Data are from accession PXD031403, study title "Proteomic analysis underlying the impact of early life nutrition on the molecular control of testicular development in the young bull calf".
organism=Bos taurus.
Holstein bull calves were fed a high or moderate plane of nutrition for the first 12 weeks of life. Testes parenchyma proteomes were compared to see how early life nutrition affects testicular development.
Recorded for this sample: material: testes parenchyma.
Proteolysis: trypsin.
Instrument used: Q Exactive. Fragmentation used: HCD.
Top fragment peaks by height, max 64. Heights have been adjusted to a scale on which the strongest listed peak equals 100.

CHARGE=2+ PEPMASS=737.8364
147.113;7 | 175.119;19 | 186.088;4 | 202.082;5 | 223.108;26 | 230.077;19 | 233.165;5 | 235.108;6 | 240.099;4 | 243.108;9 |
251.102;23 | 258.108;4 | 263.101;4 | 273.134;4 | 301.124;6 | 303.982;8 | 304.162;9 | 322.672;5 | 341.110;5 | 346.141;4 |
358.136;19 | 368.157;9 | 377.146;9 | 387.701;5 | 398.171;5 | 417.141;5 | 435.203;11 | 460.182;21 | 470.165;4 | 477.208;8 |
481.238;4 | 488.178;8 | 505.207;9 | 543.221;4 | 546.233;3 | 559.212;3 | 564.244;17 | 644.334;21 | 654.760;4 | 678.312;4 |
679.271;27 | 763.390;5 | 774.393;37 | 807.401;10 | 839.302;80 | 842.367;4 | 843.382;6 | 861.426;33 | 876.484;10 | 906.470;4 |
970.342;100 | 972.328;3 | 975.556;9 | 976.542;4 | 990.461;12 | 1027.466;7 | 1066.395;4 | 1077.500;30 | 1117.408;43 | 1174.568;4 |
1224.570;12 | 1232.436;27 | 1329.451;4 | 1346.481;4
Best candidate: SYFSESPQTC[+57.0215]LR
ID confidence: confident
Other possibilities: nothing close
Molecular formula: C63H95N17O22S
Calculated monoisotopic mass: 1473.6558 Da
Cleavages seen: 6 of 11
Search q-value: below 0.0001
Protein: Ribonuclease H2 subunit A (RNASEH2A, Q2TBT5)
Taxon: Bos taurus
Order not fixed by the main ion series: S1-Y2, P7-L11
Labelled peaks:
147.113;7 unknown | 175.119;19 y1 | 186.088;4 unknown | 202.082;5 unknown | 223.108;26 a2 | 230.077;19 unknown | 233.165;5 unknown | 235.108;6 unknown | 240.099;4 unknown | 243.108;9 unknown |
251.102;23 b2 | 258.108;4 unknown | 263.101;4 unknown | 273.134;4 unknown | 301.124;6 unknown | 303.982;8 unknown | 304.162;9 unknown | 322.672;5 unknown | 341.110;5 unknown | 346.141;4 unknown |
358.136;19 unknown | 368.157;9 unknown | 377.146;9 unknown | 387.701;5 y6++ | 398.171;5 b3 | 417.141;5 unknown | 435.203;11 unknown | 460.182;21 unknown | 470.165;4 unknown | 477.208;8 unknown |
481.238;4 unknown | 488.178;8 unknown | 505.207;9 unknown | 543.221;4 unknown | 546.233;3 unknown | 559.212;3 unknown | 564.244;17 unknown | 644.334;21 unknown | 654.760;4 unknown | 678.312;4 unknown |
679.271;27 unknown | 763.390;5 unknown | 774.393;37 y6 | 807.401;10 unknown | 839.302;80 unknown | 842.367;4 unknown | 843.382;6 unknown | 861.426;33 y7 | 876.484;10 unknown | 906.470;4 unknown |
970.342;100 unknown | 972.328;3 unknown | 975.556;9 unknown | 976.542;4 unknown | 990.461;12 y8 | 1027.466;7 unknown | 1066.395;4 unknown | 1077.500;30 y9 | 1117.408;43 unknown | 1174.568;4 unknown |
1224.570;12 y10 | 1232.436;27 unknown | 1329.451;4 unknown | 1346.481;4 unknown
Likely co-fragmented peptide: GANDFMC[+57.0215]DEMER (2+, m/z 737.77): b3 243.11, y2 304.16, b4 358.14, y3 435.20, b5 505.21, y4 564.24, y5 679.27, y6 839.30, y7 970.34, y8 1117.41, y9 1232.44, y10 1346.48